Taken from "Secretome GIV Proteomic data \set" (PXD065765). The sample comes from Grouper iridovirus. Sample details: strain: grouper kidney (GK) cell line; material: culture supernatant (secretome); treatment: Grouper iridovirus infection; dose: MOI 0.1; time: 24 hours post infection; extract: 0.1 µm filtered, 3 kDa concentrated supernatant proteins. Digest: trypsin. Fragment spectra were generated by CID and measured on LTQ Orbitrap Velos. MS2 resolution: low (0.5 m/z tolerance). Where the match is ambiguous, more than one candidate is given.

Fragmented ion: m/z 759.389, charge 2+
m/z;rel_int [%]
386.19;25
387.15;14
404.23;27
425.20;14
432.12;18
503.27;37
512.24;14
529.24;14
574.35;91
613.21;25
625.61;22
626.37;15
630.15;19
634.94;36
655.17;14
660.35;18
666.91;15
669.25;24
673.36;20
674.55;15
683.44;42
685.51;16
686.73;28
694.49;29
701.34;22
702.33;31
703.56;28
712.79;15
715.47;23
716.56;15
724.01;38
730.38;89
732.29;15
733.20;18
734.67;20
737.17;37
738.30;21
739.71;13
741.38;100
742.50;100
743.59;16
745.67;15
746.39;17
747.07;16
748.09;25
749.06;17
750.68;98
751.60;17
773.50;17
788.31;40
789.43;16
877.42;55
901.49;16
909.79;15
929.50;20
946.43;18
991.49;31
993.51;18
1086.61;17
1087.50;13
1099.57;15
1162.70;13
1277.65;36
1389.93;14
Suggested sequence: KTSDANINWNNLK
Chance of being right: 0.99
Elemental formula: C65H104N20O22
Theoretical neutral mass: 1516.7634 Da
Matched intensity: 21%
Species: Bos taurus
Measured neutral mass: 1516.763 Da
Annotated peaks: prec-18^2 at 750.68; b7 at 730.38; y6 at 788.31; b5 at 503.27; a4 at 404.23; b4 at 432.12; y9 at 1086.61; y6 M+1 at 789.43; y7 at 901.49; y9 M+1 at 1087.50